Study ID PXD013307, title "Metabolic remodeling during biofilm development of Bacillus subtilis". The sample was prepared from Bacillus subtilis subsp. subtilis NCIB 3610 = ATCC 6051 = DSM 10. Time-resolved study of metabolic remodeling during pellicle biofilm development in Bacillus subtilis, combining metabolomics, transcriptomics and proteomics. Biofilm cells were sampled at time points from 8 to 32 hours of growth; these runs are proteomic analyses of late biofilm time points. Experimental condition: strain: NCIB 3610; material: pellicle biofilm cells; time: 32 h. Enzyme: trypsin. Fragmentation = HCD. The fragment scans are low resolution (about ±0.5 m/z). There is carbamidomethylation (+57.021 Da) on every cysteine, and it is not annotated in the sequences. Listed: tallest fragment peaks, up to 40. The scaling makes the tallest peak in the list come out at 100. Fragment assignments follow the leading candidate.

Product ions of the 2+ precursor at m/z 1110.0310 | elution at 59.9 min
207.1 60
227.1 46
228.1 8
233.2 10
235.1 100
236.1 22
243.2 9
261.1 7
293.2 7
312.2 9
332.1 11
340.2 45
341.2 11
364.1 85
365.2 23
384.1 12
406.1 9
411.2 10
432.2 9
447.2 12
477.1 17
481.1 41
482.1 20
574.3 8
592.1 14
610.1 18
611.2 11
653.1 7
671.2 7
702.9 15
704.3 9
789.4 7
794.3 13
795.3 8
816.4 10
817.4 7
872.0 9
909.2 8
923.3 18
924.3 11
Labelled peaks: 235.1 [b2+] | 364.1 [b3+] | 207.1 [a2+] | 481.1 [y4+] | 365.2 [b3+ iso1] | 610.1 [y5+] | 477.1 [b4+] | 794.3 [y7+] | 384.1 [y3+] | 816.4 [b7+] | 872.0 [y15++] | 795.3 [y7+ iso1] | 574.3 [b5+] | 909.2 [y8+] | 817.4 [b7+ iso1]
Peptide call: AYELPELPYAYDALEPHID
Confidence: confident, 99%
PTMs: none; Molecular formula: C104H147N21O33; Explained intensity: 55%; Backbone bonds with an ion: 10 of 18; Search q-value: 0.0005; Protein match: Superoxide dismutase [Mn] (sodA, P54375); Residues: 2-20; Cleavage: one end was not made by the enzyme; Order taken from the database: A1-Y2, E6-L7, P8-Y11, A13-L14, H17-D19